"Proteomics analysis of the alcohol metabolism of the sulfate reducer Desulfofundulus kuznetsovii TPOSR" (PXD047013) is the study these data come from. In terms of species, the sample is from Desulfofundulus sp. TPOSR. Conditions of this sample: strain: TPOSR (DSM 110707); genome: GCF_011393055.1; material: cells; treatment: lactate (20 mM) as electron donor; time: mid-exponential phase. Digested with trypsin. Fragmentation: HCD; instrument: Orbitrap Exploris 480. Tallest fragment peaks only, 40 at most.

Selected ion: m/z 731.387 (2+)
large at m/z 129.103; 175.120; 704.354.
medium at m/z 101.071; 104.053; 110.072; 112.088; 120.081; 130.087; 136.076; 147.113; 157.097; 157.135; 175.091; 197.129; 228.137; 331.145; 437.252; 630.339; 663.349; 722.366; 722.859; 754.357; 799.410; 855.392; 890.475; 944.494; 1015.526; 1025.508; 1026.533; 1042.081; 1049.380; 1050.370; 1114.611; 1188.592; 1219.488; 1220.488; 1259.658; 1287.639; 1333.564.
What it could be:
  AMQVAAARPEYVR 0.99
Molecular formula: C63H104N20O18S; Intensity explained: 45%; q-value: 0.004; Stretches of unproven order: A1-M2, V4-A6, A7-R8, P9-E10
Annotation:
- 101.07: Q immonium
- 104.05: M immonium
- 112.09: R-NH3 immonium
- 136.08: Y immonium
- 175.09: a2
- 175.12: y1
- 331.15: b3
- 437.25: y3
- 630.34: y11++
- 663.35: y5
- 722.37: precursor-H2O++
- 722.86: precursor-NH3++
- 799.41: b8
- 890.48: y7
- 944.49: y8-NH3
- 1015.53: y9-NH3
- 1025.51: b10
- 1114.61: y10-NH3
- 1188.59: b11
- 1259.66: a12
- 1287.64: b12